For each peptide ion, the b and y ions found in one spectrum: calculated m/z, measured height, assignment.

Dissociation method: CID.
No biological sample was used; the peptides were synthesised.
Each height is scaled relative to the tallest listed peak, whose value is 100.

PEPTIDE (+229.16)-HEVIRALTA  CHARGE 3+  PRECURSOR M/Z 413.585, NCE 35
575.35, 100 <b8++>; 524.83, 80 <b7++>; 644.41, 26 <y6+>; 298.17, 25 <b3++>;
367.23, 25 <b1+>; 248.64, 16 <b2++>; 496.27, 16 <b2+>; 191.10, 15 <y2+>;
375.22, 12 <y4+>; 468.28, 10 <b6++>; 531.32, 8 <y5+>; 432.77, 6 <b5++>;
595.34, 5 <b3+>; 743.48, 5 <y7+>; 184.12, 3 <b1++>; 354.72, 2 <b4++>;
372.24, 2 <y7++>

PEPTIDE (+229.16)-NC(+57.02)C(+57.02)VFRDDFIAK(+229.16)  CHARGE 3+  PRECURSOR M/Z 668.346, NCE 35
648.79, 100 <b8++>; 707.47, 35 <y4+>; 591.27, 13 <b7++>; 376.28, 11 <y1+>;
447.31, 11 <y2+>; 814.38, 10 <b11++>; 822.49, 9 <y5+>; 830.41, 9 <y11++>;
504.24, 7 <b2+>; 560.40, 6 <y3+>; 722.32, 6 <b9++>; 533.76, 5 <b6++>;
763.34, 5 <b4+>; 547.31, 4 <y7++>; 750.40, 3 <y10++>; 910.41, 3 <b5+>;
344.21, 2 <b1+>; 620.85, 2 <y8++>; 778.86, 2 <b10++>; 937.52, 2 <y6+>;
1181.54, 2 <b7+>

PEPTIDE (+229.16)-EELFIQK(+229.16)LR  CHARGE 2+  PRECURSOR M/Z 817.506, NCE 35
488.26, 100 <b2+>; 1033.67, 77 <y6+>; 1146.76, 74 <y7+>; 748.41, 73 <b4+>;
730.45, 71 <b8++>; 601.34, 63 <b3+>; 886.60, 53 <y5+>; 773.52, 52 <y4+>;
1275.80, 50 <y8+>; 1459.89, 47 <b8+>; 359.21, 44 <b1+>; 638.40, 40 <y8++>;
673.91, 40 <b7++>; 573.88, 39 <y7++>; 861.49, 39 <b5+>; 989.55, 27 <b6+>;
645.46, 23 <y3+>; 1346.81, 18 <b7+>; 517.34, 5 <y6++>; 288.20, 3 <y2+>;
443.81, 3 <y5++>

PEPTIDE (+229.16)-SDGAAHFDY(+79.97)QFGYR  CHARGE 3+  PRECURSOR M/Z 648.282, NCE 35
631.32, 100 <b5+>; 384.70, 43 <b6++>; 515.74, 37 <b8++>; 1028.39, 33 <y7+>;
756.31, 29 <y12++>; 588.23, 27 <y8++>; 1175.46, 27 <y8+>; 432.23, 24 <b2+>;
560.29, 24 <b4+>; 637.26, 22 <b9++>; 913.36, 21 <y6+>; 701.29, 20 <b10++>;
542.27, 19 <y4+>; 768.38, 16 <b6+>; 803.33, 15 <b12++>; 395.20, 13 <y3+>;
458.23, 12 <b7++>; 774.82, 11 <b11++>; 692.28, 10 <y10++>; 489.25, 9 <b3+>;
656.76, 9 <y9++>; 670.33, 7 <y5+>; 884.86, 7 <b13++>; 1030.48, 7 <b8+>;
338.18, 6 <y2+>; 915.45, 5 <b7+>; 514.70, 4 <y7++>; 317.20, 3 <b1+>;
727.80, 3 <y11++>; 335.67, 2 <y5++>; 457.18, 2 <y6++>; 813.82, 2 <y13++>

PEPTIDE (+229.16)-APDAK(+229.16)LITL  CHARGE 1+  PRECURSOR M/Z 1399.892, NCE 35
1167.75, 100 <b7+>; 1054.67, 86 <b6+>; 1099.69, 73 <y8+>; 941.58, 55 <b5+>;
887.61, 51 <y6+>; 1268.80, 36 <b8+>; 513.29, 15 <b3+>; 816.58, 6 <y5+>;
584.32, 4 <b4+>

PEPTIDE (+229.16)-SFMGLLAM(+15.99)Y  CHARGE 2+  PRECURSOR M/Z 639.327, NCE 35
878.50, 100 <b6+>; 949.54, 89 <b7+>; 765.42, 62 <b5+>; 329.12, 49 <y2+>;
400.15, 41 <y3+>; 513.24, 38 <y4+>; 595.31, 14 <b3+>; 683.34, 8 <y6+>;
1096.57, 8 <b8+>; 464.27, 5 <b2+>; 814.38, 5 <y7+>; 652.33, 3 <b4+>

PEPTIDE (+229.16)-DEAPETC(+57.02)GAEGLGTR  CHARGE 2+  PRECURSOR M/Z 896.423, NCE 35
1247.57, 100 <y12+>; 474.24, 60 <b2+>; 545.28, 58 <b3+>; 345.20, 43 <b1+>;
1318.61, 40 <y13+>; 503.29, 36 <y5+>; 1021.47, 34 <y10+>; 446.27, 30 <y4+>;
771.37, 26 <b5+>; 1447.65, 25 <y14+>; 1289.55, 24 <b10+>; 872.42, 20 <b6+>;
760.39, 16 <y8+>; 1160.51, 12 <b9+>; 920.43, 8 <y9+>; 703.37, 7 <y7+>;
1459.66, 6 <b12+>; 659.81, 5 <y13++>; 1089.47, 5 <b8+>; 1150.52, 5 <y11+>;
1346.57, 5 <b11+>; 1617.73, 5 <b14+>; 333.19, 4 <y3+>; 1032.45, 4 <b7+>;
460.72, 3 <y9++>; 642.33, 3 <b4+>; 632.34, 2 <y6+>; 1516.68, 2 <b13+>;
624.29, 1 <y12++>; 724.33, 1 <y14++>

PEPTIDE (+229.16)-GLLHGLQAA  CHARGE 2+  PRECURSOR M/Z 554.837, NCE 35
510.31, 100 <b8++>; 411.75, 27 <y8++>; 355.20, 26 <y7++>; 474.80, 18 <b7++>;
650.42, 15 <b4+>; 513.36, 10 <b3+>; 354.22, 9 <b5++>; 820.52, 8 <b6+>;
410.77, 5 <b6++>; 822.48, 5 <y8+>; 289.15, 3 <y3+>; 325.71, 3 <b4++>;
400.28, 3 <b2+>; 596.32, 3 <y6+>; 707.44, 3 <b5+>; 402.23, 2 <y4+>;
709.40, 2 <y7+>; 459.26, 1 <y5+>

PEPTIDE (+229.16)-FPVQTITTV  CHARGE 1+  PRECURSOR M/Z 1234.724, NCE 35
915.55, 100 <b6+>; 1016.60, 79 <b7+>; 802.47, 68 <b5+>; 1117.65, 57 <b8+>;
701.42, 32 <b4+>; 573.36, 21 <b3+>; 858.49, 19 <y8+>; 377.24, 12 <b1+>;
474.29, 4 <b2+>

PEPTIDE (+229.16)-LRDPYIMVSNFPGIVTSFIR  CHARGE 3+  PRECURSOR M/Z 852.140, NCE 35
783.42, 100 <b11++>; 989.58, 68 <y9+>; 831.95, 67 <b12++>; 835.50, 35 <y7+>;
709.89, 31 <b10++>; 609.35, 27 <b8++>; 784.42, 25 <y14++>; 559.82, 24 <b7++>;
840.96, 23 <y15++>; 652.87, 21 <b9++>; 722.42, 14 <y6+>; 614.38, 12 <b3+>;
623.35, 12 <y5+>; 1190.65, 12 <b19++>; 495.29, 11 <y9++>; 1136.65, 11 <y10+>;
892.53, 10 <y8+>; 1337.72, 10 <y12+>; 1017.06, 9 <b16++>; 568.83, 7 <y10++>;
718.90, 7 <y13++>; 917.00, 7 <b14++>; 987.58, 7 <b6+>; 1565.83, 7 <b11+>;
494.29, 6 <b6++>; 669.36, 6 <y12++>; 971.02, 6 <y17++>; 1028.53, 6 <y18++>;
1106.58, 6 <y19++>; 1118.62, 6 <b7+>; 307.69, 5 <b3++>; 343.25, 5 <b1+>;
922.49, 5 <y16++>; 966.53, 5 <b15++>; 1060.57, 5 <b17++>; 1217.69, 5 <b8+>;
1250.69, 5 <y11+>; 1567.83, 5 <y14+>; 874.50, 4 <b5+>; 499.36, 3 <b2+>;
522.30, 3 <y4+>; 711.44, 3 <b4+>; 860.46, 3 <b13++>; 1134.11, 3 <b18++>;
1418.77, 3 <b10+>; 437.75, 2 <b5++>; 625.85, 2 <y11++>; 1304.72, 2 <b9+>;
1436.79, 2 <y13+>; 1941.03, 2 <y17+>; 312.18, 1 <y5++>; 418.26, 1 <y7++>;
435.27, 1 <y3+>